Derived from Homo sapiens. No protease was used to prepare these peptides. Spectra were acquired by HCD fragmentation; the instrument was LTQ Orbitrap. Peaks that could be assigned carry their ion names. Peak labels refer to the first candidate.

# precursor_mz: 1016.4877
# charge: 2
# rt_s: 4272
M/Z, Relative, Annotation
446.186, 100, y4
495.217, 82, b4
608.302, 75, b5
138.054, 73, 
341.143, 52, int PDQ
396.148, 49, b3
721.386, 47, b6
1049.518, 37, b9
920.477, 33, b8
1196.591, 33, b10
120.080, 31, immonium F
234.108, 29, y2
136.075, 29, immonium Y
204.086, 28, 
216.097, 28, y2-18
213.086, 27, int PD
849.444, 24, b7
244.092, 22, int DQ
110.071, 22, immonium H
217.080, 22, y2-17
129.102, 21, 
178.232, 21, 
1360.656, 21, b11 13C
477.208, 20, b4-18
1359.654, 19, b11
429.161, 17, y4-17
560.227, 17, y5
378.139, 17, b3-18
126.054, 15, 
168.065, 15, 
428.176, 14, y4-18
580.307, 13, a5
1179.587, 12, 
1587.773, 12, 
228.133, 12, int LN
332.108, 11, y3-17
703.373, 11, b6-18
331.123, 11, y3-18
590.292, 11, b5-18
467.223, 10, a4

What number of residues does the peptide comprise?
Its length is 17 residues.

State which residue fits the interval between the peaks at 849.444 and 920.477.
Peak-to-peak difference 71.033; matches alanine (A), residue mass 71.037.

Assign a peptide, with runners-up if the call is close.
EEHVIIQAEFYLNPDQS, high